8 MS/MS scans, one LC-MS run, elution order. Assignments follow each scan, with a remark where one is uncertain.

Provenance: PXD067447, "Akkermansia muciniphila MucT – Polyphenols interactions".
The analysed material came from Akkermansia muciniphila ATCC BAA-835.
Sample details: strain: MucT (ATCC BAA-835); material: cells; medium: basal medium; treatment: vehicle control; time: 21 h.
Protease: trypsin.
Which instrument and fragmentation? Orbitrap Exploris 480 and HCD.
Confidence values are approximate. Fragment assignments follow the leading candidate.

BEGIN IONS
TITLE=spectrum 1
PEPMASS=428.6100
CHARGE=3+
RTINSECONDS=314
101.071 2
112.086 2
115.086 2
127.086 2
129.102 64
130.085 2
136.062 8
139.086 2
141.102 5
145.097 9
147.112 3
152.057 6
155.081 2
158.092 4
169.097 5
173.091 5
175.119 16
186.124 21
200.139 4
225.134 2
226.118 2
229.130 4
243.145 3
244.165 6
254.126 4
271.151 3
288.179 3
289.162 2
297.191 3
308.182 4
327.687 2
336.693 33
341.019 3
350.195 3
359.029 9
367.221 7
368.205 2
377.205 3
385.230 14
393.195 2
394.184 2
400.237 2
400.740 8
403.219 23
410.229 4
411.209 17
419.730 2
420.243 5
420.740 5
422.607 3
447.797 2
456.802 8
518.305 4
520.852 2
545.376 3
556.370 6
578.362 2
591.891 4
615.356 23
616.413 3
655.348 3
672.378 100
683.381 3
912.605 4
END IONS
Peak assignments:
mz,ion
147.11,y1
545.38,y5
616.41,y6
912.61,y9
456.80,y9²⁺
520.85,y10²⁺
556.37,y11²⁺
591.89,y12²⁺
173.09,b2
129.10,y1-H2O
130.09,y1-NH3
155.08,b2-H2O
226.12,b3-H2O
145.10,a2
422.61,p-H2O³⁺
Ranking:
* TAAKPAKAAAKKK, fairly confident, 90%
Probable second peptide in the scan: GKGPSQKR (2+, m/z 429.25): y1 175.12, b2 186.12, b3 243.15, y4 518.31, y5 615.36, y6 672.38, b7 683.38

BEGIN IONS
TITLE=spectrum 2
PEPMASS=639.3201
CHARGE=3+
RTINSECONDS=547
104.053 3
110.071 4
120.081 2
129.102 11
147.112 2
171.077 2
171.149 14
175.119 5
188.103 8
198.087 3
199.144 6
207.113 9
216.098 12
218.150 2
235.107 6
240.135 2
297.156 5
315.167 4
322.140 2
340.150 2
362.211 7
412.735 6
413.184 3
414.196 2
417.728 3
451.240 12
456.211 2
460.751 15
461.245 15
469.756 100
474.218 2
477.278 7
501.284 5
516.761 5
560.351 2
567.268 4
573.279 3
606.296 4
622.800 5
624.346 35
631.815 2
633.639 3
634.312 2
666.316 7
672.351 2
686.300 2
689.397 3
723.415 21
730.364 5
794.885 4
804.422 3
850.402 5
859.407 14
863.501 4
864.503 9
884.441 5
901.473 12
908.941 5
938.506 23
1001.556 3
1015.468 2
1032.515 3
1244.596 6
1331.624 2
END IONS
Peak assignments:
mz,ion
175.12,y1
560.35,y4
689.40,y5
804.42,y6
901.47,y7
451.24,y7²⁺
1032.52,y8
516.76,y8²⁺
1244.60,y10
622.80,y10²⁺
1331.62,y11
666.32,y11²⁺
730.36,y12²⁺
794.89,y13²⁺
859.41,y14²⁺
908.94,y15²⁺
606.30,y15³⁺
199.14,b2
672.35,b6
884.44,b8
1015.47,b9
850.40,y14-H2O²⁺
171.15,a2
633.64,p-NH3³⁺
474.22,int. EEKS
104.05,Imm-M
Ranking:
* VVEEKSPDMPDEEKKR, confident, 99%

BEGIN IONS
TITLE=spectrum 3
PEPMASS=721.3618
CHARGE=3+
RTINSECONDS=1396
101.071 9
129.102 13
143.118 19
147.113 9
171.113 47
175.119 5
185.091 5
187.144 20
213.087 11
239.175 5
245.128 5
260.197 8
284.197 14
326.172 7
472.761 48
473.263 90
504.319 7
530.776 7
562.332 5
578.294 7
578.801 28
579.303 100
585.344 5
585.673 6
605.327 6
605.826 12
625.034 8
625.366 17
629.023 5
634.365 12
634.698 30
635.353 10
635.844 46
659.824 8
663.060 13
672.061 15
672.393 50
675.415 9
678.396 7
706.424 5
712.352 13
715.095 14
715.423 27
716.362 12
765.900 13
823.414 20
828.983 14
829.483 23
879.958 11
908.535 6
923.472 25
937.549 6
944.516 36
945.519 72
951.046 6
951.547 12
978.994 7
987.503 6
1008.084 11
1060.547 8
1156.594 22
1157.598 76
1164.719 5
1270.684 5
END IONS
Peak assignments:
mz,ion
175.12,y1
578.29,y9²⁺
659.82,y10²⁺
716.36,y11²⁺
765.90,y12²⁺
823.41,y13²⁺
879.96,y14²⁺
923.47,y15²⁺
987.50,y16²⁺
978.99,y16-NH3²⁺
101.07,Imm-Q
Ranking:
* TSQSLDVLYGPYQHQNRR, fairly confident, 90%
Probable second peptide in the scan: AVLPDPGDLGKTTR (2+, m/z 720.40): b2 171.11, b3 284.20, y5 562.33, y6 675.42, y9 944.52, y11 1156.59

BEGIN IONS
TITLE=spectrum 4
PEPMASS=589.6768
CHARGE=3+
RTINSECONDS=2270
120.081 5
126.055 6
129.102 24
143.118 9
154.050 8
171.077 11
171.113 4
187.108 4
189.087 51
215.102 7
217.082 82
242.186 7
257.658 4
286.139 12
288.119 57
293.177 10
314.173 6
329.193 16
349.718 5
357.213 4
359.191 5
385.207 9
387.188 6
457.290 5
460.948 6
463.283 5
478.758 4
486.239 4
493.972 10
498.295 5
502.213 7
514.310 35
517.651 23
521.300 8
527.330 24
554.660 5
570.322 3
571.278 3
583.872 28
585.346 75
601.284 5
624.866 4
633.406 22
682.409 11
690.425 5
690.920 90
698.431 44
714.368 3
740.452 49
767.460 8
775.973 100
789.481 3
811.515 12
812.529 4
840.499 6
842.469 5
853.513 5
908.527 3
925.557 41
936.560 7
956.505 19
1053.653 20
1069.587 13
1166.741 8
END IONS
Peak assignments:
mz,ion
329.19,y3
457.29,y4
514.31,y5
257.66,y5²⁺
585.35,y6
293.18,y6²⁺
698.43,y7
349.72,y7²⁺
811.52,y8
925.56,y9
463.28,y9²⁺
1053.65,y10
527.33,y10²⁺
1166.74,y11
583.87,y11²⁺
633.41,y12²⁺
690.92,y13²⁺
740.45,y14²⁺
493.97,y14³⁺
775.97,y15²⁺
517.65,y15³⁺
840.50,y16²⁺
217.08,b2
288.12,b3
387.19,b4
502.21,b5
601.28,b6
714.37,b7
842.47,b8
956.51,b9
478.76,b9²⁺
1069.59,b10
908.53,y9-NH3
682.41,y13-NH3²⁺
767.46,y15-NH3²⁺
189.09,a2
359.19,a4
143.12,int. AV-CO
171.11,int. AV
187.11,int. VD-CO
215.10,int. VD
242.19,int. LK
286.14,int. AVD
314.17,int. VDV
385.21,int. AVDV
Ranking:
* SEAVDVLKNILAGKGPR, confident, 99%

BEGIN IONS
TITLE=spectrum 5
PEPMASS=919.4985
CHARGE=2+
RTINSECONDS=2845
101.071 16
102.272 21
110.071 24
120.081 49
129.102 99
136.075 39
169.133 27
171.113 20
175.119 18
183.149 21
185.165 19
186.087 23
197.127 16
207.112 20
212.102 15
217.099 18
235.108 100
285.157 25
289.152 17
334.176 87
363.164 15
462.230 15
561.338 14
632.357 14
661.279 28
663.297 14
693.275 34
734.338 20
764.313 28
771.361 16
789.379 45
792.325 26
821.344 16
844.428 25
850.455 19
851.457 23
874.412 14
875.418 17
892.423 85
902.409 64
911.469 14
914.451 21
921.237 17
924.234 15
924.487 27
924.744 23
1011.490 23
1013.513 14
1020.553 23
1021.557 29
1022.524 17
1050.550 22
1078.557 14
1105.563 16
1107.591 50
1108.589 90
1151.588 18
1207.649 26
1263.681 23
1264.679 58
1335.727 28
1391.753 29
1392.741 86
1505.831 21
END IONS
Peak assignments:
mz,ion
561.34,y5
850.46,y8
1020.55,y10
1107.59,y11
1263.68,y13
235.11,b2
334.18,b3
129.10,y1-H2O
217.10,b2-H2O
207.11,a2
186.09,int. GAG
285.16,int. GAGV
136.08,Imm-Y
1021.56,y10 M+1
Ranking:
* YAVIGAGVSGLSMAGMLLK, fairly confident, 90%

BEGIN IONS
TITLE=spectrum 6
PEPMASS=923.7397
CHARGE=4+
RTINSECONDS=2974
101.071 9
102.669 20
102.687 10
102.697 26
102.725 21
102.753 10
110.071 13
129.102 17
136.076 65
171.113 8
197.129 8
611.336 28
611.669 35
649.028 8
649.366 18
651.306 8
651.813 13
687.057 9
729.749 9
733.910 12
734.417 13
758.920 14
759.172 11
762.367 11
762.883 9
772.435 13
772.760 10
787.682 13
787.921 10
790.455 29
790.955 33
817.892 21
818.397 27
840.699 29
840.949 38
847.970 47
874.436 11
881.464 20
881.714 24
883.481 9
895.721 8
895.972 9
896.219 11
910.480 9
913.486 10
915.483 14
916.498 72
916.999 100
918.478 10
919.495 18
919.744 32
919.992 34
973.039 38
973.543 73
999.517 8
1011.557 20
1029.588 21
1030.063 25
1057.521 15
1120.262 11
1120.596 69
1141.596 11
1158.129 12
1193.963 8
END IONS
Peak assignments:
mz,ion
733.91,y13²⁺
790.46,y14²⁺
847.97,y15²⁺
916.50,y16²⁺
611.34,y16³⁺
973.04,y17²⁺
649.03,y17³⁺
1029.59,y18²⁺
973.54,y26³⁺
1120.26,y30³⁺
171.11,b2
817.89,b15²⁺
874.44,b16²⁺
999.52,b18²⁺
919.50,p-NH3⁴⁺
101.07,Imm-Q
110.07,Imm-H
136.08,Imm-Y
611.67,y16³⁺ M+1
649.37,y17³⁺ M+1
734.42,y13²⁺ M+1
790.96,y14²⁺ M+1
818.40,b15²⁺ M+1
917.00,y16²⁺ M+1
919.74,p-NH3⁴⁺ M+1
919.99,p-NH3⁴⁺ M+2
Ranking:
* LGYPDDLRDYGIGAQILHDLGANQLRLLTNNPR, fairly confident, 90%

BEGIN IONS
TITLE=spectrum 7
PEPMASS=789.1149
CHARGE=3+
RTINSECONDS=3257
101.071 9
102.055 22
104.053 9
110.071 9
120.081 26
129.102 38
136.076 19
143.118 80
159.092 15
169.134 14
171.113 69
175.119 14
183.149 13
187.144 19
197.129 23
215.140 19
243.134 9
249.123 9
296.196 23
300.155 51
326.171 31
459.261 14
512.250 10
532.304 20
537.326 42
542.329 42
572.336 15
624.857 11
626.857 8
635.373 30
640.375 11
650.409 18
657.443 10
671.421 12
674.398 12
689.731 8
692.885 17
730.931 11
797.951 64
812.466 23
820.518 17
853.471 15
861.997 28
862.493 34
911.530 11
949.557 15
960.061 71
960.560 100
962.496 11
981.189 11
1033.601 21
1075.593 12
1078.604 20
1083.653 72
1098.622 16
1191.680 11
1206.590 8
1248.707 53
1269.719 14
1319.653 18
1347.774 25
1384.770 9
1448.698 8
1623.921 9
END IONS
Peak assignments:
mz,ion
175.12,y1
537.33,y4
650.41,y5
820.52,y7
949.56,y8
1078.60,y9
1191.68,y10
1248.71,y11
624.86,y11²⁺
1347.77,y12
674.40,y12²⁺
730.93,y13²⁺
1623.92,y14
812.47,y14²⁺
862.00,y15²⁺
911.53,y16²⁺
960.06,y17²⁺
1033.60,y18²⁺
171.11,b2
300.16,b3
1269.72,b12-H2O
143.12,a2
169.13,int. PV-CO
197.13,int. PV
243.13,int. LE
296.20,int. PVV
459.26,int. PVVY
102.06,Imm-E
110.07,Imm-H
120.08,Imm-F
136.08,Imm-Y
862.49,y15²⁺ M+1
960.56,y17²⁺ M+1
Ranking:
* GLEFPVVYLVGLEEGILPHKR, confident, 99%
Probable second peptide in the scan: ITDYAERLIDELEPLDWPESIKLLQR (4+, m/z 789.67): b2 215.14, y5 657.44, b8 962.50, y9 1083.65, b11 1319.65

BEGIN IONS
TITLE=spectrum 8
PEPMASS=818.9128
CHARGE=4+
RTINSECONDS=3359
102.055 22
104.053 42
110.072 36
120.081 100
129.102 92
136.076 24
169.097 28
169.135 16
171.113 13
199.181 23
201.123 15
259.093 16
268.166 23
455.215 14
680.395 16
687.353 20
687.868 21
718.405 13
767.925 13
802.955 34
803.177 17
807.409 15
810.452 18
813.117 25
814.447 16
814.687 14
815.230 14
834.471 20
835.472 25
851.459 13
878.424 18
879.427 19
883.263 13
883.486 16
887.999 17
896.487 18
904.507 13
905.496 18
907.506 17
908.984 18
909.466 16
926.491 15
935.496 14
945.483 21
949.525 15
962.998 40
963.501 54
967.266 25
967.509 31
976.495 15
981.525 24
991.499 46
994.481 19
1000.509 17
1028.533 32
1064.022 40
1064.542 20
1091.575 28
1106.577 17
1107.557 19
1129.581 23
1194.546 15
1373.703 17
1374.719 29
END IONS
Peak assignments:
mz,ion
949.53,y7
905.50,y15²⁺
963.00,y16²⁺
1028.53,y17²⁺
1064.02,y18²⁺
1129.58,y19²⁺
129.10,y1-H2O
896.49,y15-H2O²⁺
926.49,b11-H2O
102.06,Imm-E
104.05,Imm-M
120.08,Imm-F
963.50,y16²⁺ M+1
Ranking:
* FGAEAGLLGAGAMAMDEFMGLGILERFKNQK, tentative, 60%
* none of these, tentative, 40%